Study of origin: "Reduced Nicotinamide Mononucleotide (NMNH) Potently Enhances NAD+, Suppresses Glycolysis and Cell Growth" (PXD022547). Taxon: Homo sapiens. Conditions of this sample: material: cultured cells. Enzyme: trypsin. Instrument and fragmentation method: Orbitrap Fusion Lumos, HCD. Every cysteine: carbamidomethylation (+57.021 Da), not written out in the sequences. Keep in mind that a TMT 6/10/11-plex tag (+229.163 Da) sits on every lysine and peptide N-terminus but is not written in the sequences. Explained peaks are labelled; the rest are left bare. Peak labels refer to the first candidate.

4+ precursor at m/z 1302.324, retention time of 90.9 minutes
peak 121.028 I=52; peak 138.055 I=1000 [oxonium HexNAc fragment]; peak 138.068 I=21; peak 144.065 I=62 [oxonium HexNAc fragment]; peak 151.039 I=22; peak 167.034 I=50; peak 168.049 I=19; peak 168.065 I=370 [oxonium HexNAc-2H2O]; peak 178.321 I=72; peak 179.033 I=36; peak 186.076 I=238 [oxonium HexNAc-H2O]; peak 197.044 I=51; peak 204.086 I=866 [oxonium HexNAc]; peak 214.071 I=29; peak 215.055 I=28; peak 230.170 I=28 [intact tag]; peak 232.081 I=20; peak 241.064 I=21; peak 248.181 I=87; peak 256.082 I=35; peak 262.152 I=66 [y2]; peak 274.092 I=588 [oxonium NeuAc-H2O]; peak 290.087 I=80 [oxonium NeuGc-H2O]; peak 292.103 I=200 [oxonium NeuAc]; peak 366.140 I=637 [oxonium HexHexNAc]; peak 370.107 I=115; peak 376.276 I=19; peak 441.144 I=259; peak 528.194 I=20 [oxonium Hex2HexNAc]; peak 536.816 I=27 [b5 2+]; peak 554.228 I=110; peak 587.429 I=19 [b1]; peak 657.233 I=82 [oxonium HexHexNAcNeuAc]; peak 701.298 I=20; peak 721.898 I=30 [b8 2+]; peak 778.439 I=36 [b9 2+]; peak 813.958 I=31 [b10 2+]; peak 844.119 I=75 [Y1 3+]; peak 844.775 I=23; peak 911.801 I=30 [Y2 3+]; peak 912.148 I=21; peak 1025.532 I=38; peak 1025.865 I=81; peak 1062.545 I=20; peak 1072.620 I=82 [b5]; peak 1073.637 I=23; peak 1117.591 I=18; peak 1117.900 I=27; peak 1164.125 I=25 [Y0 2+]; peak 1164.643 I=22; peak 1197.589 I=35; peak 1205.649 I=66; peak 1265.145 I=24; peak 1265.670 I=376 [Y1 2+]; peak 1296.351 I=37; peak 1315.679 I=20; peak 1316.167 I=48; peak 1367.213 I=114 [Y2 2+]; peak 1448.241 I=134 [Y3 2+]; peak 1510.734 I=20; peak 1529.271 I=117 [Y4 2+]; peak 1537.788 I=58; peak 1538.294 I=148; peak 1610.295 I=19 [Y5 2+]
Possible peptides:
- KLCPDCPLLAPLN(+2876.99)DSR picked at isotope +2 (prob. 90%)
Molecular formula: C204[13C]8H349N33[15N]2O109S2; Monoisotopic mass: 5203.2493 Da; Cleavages seen: 6 of 15; Species: Bos taurus